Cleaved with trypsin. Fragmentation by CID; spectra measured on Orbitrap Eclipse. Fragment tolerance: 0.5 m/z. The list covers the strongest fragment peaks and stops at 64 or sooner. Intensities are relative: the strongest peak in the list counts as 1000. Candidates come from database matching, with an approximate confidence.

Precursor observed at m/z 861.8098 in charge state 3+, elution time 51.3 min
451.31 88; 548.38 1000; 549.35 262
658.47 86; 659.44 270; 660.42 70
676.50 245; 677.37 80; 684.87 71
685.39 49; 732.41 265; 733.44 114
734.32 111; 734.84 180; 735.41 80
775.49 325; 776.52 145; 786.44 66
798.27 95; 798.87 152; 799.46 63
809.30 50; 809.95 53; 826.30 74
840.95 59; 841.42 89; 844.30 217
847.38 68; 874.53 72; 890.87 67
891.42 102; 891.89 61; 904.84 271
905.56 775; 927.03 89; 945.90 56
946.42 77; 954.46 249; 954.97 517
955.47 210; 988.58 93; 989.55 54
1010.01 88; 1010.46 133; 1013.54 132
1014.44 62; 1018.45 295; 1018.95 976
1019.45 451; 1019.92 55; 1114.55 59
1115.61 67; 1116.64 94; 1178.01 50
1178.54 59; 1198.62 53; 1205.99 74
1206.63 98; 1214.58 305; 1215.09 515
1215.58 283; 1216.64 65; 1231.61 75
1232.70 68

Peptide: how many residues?
The peptide is 19 residues long.

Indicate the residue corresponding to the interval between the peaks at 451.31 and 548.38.
The peaks are 97.07 apart, matching proline (P) with residue mass 97.05.

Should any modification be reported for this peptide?
Yes, it is modified: a TMTpro tag on the N-terminus and a TMTpro tag on K19.

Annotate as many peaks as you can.
451.31 -> y1 +K[TMTpro]; 548.38 -> y2 +P; 676.50 -> y3 +Q; 775.49 -> y4 +V; 874.53 -> y5 +V; 988.58 -> y6 +N; 1116.64 -> y7 +Q; 1231.61 -> y8 +D; 684.87 -> y9(2+) +H; 1019.45 -> y16(2+); 732.41 -> b5; 1013.54 -> b8 +PAL; 1114.55 -> b9 +T; 734.84 -> b12(2+) +THD; 798.87 -> b13(2+) +Q; 904.84 -> b15(2+) +NV; 954.97 -> b16(2+) +V; 1018.45 -> b17(2+) +Q; 658.47 -> y3-18; 659.44 -> y3-17; 1198.62 -> b10-17; 549.35 -> y2 isotope; 660.42 -> y3-17 isotope; 677.37 -> y3 isotope; 733.44 -> b5 isotope; 776.52 -> y4 isotope; 989.55 -> y6 isotope; 1014.44 -> b8 isotope; 1232.70 -> y8 isotope

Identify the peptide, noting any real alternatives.
[TMTpro]-GANGQPALTTHDQNVVQPK[TMTpro]
Certainty: 0.99
Other candidates: none found

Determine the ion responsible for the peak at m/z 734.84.
The m/z 734.84 peak is b12(2+), meaning the first 12 residues (GANGQPALTTHD), charge 2+.

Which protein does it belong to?
Cytochrome (KY5_6931, A0A291QJP6), residues 675 to 693.

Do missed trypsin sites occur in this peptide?
No, none.

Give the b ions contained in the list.
b5, b8, b9, b12, b13, b15, b16 and b17.